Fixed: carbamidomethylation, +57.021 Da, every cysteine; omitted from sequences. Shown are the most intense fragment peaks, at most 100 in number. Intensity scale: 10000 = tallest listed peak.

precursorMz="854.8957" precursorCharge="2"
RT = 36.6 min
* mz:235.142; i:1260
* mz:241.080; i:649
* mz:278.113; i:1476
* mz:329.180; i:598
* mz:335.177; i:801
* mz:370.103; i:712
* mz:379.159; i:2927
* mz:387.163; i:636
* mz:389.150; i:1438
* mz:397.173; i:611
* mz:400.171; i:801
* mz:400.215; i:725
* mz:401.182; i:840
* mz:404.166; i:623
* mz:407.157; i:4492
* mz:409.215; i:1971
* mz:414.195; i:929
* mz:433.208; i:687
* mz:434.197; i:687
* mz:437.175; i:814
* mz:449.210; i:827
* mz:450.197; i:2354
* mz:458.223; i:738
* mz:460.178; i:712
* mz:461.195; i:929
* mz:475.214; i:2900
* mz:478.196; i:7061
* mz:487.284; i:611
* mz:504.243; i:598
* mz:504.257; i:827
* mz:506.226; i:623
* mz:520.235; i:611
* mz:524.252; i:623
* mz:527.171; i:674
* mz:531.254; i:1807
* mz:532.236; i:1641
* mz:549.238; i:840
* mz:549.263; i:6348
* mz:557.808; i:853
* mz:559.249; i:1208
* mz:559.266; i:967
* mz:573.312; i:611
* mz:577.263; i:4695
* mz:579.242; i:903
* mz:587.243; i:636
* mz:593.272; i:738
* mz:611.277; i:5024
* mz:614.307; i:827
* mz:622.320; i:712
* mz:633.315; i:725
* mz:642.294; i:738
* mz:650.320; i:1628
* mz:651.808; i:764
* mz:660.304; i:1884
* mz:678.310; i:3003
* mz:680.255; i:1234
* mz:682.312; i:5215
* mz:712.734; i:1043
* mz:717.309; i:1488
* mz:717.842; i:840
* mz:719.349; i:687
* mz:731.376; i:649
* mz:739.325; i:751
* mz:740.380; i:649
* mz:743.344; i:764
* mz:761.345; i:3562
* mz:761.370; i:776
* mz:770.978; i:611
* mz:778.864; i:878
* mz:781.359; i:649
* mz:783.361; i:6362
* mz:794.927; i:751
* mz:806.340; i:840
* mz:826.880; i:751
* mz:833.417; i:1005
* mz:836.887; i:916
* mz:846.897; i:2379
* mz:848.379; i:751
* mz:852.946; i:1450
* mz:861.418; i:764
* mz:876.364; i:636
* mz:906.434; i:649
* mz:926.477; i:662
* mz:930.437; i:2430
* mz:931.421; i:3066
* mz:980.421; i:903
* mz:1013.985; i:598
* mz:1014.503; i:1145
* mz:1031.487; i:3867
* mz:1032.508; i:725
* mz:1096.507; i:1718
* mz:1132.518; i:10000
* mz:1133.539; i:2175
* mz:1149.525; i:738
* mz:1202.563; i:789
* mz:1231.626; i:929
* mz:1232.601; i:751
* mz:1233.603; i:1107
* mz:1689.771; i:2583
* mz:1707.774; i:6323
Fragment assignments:
- 409.215: y3
- 524.252: y4
- 611.277: y5
- 682.312: y6
- 783.361: y7
- 930.437: y8
- 1031.487: y9
- 1132.518: y10
- 651.808: y12²⁺
- 278.113: b3
- 407.157: b4
- 478.196: b5
- 577.263: b6
- 678.310: b7
- 593.272: y5-H2O
- 389.150: b4-H2O
- 460.178: b5-H2O
- 559.249: b6-H2O
- 660.304: b7-H2O
- 761.345: b8-H2O
- 379.159: a4
- 450.197: a5
- 549.263: a6
Proposed peptide: GYGEAVTTFTASDFSR - very high
PTMs: none
Molecular formula: C75H109N19O27
Monoisotopic mass: 1707.7740 Da
Matched intensity: 50%
Measured neutral mass: 1707.777 Da
Order not shown by the fragments: G1-G3, F14-R16

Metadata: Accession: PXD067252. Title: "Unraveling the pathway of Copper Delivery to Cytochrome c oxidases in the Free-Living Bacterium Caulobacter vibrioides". The analysed material came from Caulobacter vibrioides NA1000. Experimental condition: strain: NA1000; material: whole cells. The protein sample was treated with trypsin for digestion. Acquisition was done on timsTOF Pro.